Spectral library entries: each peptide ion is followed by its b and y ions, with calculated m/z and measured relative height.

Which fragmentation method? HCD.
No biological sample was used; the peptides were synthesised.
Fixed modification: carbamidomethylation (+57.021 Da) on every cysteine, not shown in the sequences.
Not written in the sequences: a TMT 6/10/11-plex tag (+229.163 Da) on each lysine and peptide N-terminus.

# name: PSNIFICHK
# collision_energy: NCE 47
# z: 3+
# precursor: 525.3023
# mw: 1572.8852
- '257.1710': 120 "y2²⁺"
- '337.1863': 40 "y3²⁺"
- '376.2757': 579 "y1"
- '414.2550': 150 "b2"
- '513.3347': 240 "y2"
- '528.2979': 999 "b3"
- '641.3820': 420 "b4"
- '673.3653': 150 "y3"
- '786.4493': 30 "y4"
- '788.4504': 150 "b5"
- '901.5345': 10 "b6"
- '933.5178': 10 "y5"

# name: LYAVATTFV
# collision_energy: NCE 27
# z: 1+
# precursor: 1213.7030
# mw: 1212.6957
- '343.2543': 320 "b1"
- '506.3176': 330 "b2"
- '577.3547': 689 "b3"
- '676.4232': 999 "b4"
- '747.4603': 799 "b5"
- '848.5079': 500 "b6"
- '949.5556': 270 "b7"
- '1096.6240': 70 "b8"

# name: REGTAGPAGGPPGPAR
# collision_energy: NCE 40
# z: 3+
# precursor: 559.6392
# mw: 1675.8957
- '172.1080': 60 "y3²⁺"
- '175.1190': 559 "y1"
- '249.1452': 110 "y5²⁺"
- '258.1606': 60 "b2²⁺"
- '297.6715': 200 "y6²⁺"
- '326.1823': 170 "y7²⁺"
- '337.1952': 90 "b4²⁺"
- '343.2088': 60 "y3"
- '372.7137': 90 "b5²⁺"
- '400.2303': 160 "y4"
- '401.2245': 380 "b6²⁺"
- '438.7379': 60 "y10²⁺"
- '449.7508': 390 "b7²⁺"
- '485.2694': 170 "b8²⁺"
- '497.2831': 869 "y5"
- '513.7802': 270 "b9²⁺"
- '542.2908': 789 "b10²⁺"
- '590.8173': 130 "b11²⁺"
- '594.3358': 420 "y6"
- '639.3436': 70 "b12²⁺"
- '651.3573': 220 "y7"
- '667.8544': 270 "b13²⁺"
- '673.3831': 100 "b4"
- '708.3787': 999 "y8"
- '744.4202': 110 "b5"
- '751.8993': 70 "b15²⁺"
- '779.4158': 569 "y9"
- '801.4417': 370 "b6"
- '876.4686': 230 "y10"
- '933.4901': 160 "y11"
- '1004.5272': 60 "y12"
- '1083.5745': 270 "b10"

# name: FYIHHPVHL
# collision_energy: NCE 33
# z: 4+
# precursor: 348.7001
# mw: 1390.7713
- '132.1019': 60 "y1"
- '233.1446': 110 "y4²⁺"
- '269.1608': 490 "y2"
- '301.6741': 70 "y5²⁺"
- '368.2292': 100 "y3"
- '370.2036': 170 "y6²⁺"
- '377.2386': 999 "b1"
- '395.7261': 20 "b4²⁺"
- '426.7456': 20 "y7²⁺"
- '464.2556': 60 "b5²⁺"
- '465.2820': 150 "y4"
- '512.7819': 20 "b6²⁺"
- '540.3019': 380 "b2"
- '602.3409': 40 "y5"
- '653.3860': 150 "b3"
- '790.4449': 120 "b4"

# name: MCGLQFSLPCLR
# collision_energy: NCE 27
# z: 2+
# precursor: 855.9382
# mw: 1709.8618
- '175.1190': 669 "y1"
- '288.2030': 130 "y2"
- '361.2107': 879 "b1"
- '448.2337': 70 "y3"
- '521.2413': 350 "b2"
- '545.2864': 999 "y4"
- '578.2628': 230 "b3"
- '658.3705': 190 "y5"
- '691.3469': 350 "b4"
- '745.4025': 490 "y6"
- '819.4055': 450 "b5"
- '892.4709': 390 "y7"
- '966.4739': 250 "b6"
- '1020.5295': 320 "y8"
- '1053.5059': 410 "b7"
- '1166.5900': 759 "b8"
- '1190.6350': 200 "y10"
- '1350.6656': 480 "y11"
- '1536.7574': 110 "b11"

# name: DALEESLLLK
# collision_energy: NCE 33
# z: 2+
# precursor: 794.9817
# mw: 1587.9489
- '345.1971': 699 "b1"
- '376.2757': 999 "y1"
- '416.2343': 450 "b2"
- '489.3598': 549 "y2"
- '529.3184': 410 "b3"
- '602.4438': 440 "y3"
- '658.3609': 450 "b4"
- '715.5280': 180 "y4"
- '787.4035': 410 "b5"
- '802.5599': 300 "y5"
- '874.4355': 350 "b6"
- '931.6025': 320 "y6"
- '987.5196': 500 "b7"
- '1060.6451': 290 "y7"
- '1100.6036': 509 "b8"
- '1173.7292': 200 "y8"
- '1213.6877': 220 "b9"
- '1244.7664': 360 "y9"

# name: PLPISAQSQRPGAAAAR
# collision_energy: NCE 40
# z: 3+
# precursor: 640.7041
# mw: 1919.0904
- '175.1190': 759 "y1"
- '246.1561': 50 "y2"
- '307.1745': 70 "y7²⁺"
- '317.1932': 50 "y3"
- '327.2230': 60 "b1"
- '385.2250': 20 "y8²⁺"
- '388.2303': 70 "y4"
- '440.3070': 879 "b2"
- '449.2543': 40 "y9²⁺"
- '459.2674': 40 "y5"
- '492.7703': 20 "y10²⁺"
- '516.2889': 110 "y6"
- '537.3598': 40 "b3"
- '556.7996': 20 "y11²⁺"
- '592.3182': 60 "y12²⁺"
- '613.3416': 999 "y7"
- '635.8342': 100 "y13²⁺"
- '650.4438': 220 "b4"
- '654.3853': 100 "b10²⁺"
- '692.3762': 70 "y14²⁺"
- '731.4224': 20 "b12²⁺"
- '737.4759': 220 "b5"
- '740.9026': 799 "y15²⁺"
- '766.9410': 60 "b13²⁺"
- '797.4446': 120 "y16²⁺"
- '802.4595': 110 "b14²⁺"
- '808.5130': 150 "b6"
- '837.9781': 140 "b15²⁺"
- '873.4966': 210 "b16²⁺"
- '897.5013': 20 "y9"
- '936.5716': 90 "b7"
- '984.5333': 20 "y10"
- '1023.6036': 40 "b8"
- '1151.6622': 40 "b9"
- '1183.6290': 20 "y12"
- '1270.6610': 30 "y13"
- '1480.7979': 40 "y15"

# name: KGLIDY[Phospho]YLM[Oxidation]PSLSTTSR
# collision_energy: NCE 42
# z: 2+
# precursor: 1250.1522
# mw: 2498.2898
- '175.1190': 559 "y1"
- '262.1510': 230 "y2"
- '363.1987': 270 "y3"
- '464.2463': 220 "y4"
- '551.2784': 320 "y5"
- '587.4281': 889 "b1"
- '644.4496': 559 "b2"
- '664.3624': 240 "y6"
- '752.9145': 110 "b8²⁺"
- '757.5336': 549 "b3"
- '848.4472': 839 "y8"
- '870.6177': 290 "b4"
- '985.6447': 999 "b5"
- '1228.6743': 150 "b6"
- '1391.7377': 110 "b7"
- '1504.8217': 90 "b8"

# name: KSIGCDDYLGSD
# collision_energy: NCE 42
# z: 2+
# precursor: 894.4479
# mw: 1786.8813
- '134.0448': 40 "y1"
- '221.0768': 60 "y2"
- '278.0983': 20 "y3"
- '560.3152': 280 "b6²⁺"
- '587.4281': 100 "b1"
- '617.8287': 999 "b7²⁺"
- '674.4601': 50 "b2"
- '699.3604': 40 "b8²⁺"
- '787.5442': 20 "b3"
- '844.5657': 20 "b4"
- '1119.6233': 30 "b6"
- '1234.6501': 80 "b7"